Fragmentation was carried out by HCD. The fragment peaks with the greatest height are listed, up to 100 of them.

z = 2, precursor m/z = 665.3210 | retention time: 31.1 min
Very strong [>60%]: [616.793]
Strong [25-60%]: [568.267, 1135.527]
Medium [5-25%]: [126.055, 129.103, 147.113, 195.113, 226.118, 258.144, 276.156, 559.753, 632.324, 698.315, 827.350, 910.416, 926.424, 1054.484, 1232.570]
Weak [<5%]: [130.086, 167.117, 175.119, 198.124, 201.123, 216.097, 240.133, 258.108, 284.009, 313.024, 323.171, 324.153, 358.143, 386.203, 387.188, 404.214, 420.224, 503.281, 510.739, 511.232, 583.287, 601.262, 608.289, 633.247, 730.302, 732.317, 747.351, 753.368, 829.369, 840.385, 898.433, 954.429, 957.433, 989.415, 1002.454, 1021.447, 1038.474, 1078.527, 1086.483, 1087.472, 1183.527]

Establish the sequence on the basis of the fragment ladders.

The precursor m/z of 665.3210 at charge 2+ translates to a neutral mass of 1328.627 Da.

y ions, from the C-terminus, starting at water plus a proton (19.018):
y1 147.113: +128.095 = K
y2 276.156: +129.043 = E
y3 404.214: +128.058 = Q
y4 503.281: +99.067 = V
y5 632.324: +129.043 = E
y6 747.351: +115.027 = D
y7 910.416: +163.065 = Y
y8 1038.474: +128.058 = Q
y9 1135.527: +97.053 = P
y10 1232.570: +97.043 = P
MH+ minus the last y ion: 97.06 = P

b series, N-terminal residue first, counted from a proton (1.007):
b2 195.113: +194.106 = a mass that would fit P + P
b4 420.224: +225.111 = a gap, perhaps P + Q
b5 583.287: +163.063 = Y
b6 698.315: +115.028 = D
b7 827.350: +129.035 = E
b8 926.424: +99.074 = V
b9 1054.484: +128.060 = Q
b10 1183.527: +129.043 = E
Step from the last b ion to MH+ less water: 128.10 = K

The matching peptide is PPPQYDEVQEK; 1328.625 Da is its calculated mass.

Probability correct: 99%
Interpreted peaks:
616.793 y10^2
1135.527 y9
568.267 y9^2
910.416 y7
147.113 y1
226.118 internal-PQ
632.324 y5
129.103 y1-H2O
195.113 b2
276.156 y2
559.753 y9-NH3^2
827.350 b7
926.424 b8
1232.570 y10
258.144 y2-H2O
1054.484 b9
698.315 b6
387.188 y3-NH3
747.351 y6
1183.527 b10
167.117 a2
130.086 y1-NH3
386.203 y3-H2O
1038.474 y8
503.281 y4
730.302 internal-PPQYDE
601.262 internal-PPQYD
404.214 y3
732.317 internal-PQYDEV
898.433 a8
1021.447 y8-NH3
198.124 internal-PQ-CO
420.224 b4
258.108 internal-QE
323.171 internal-PPQ
510.739 y8-H2O^2
583.287 b5
511.232 y8-NH3^2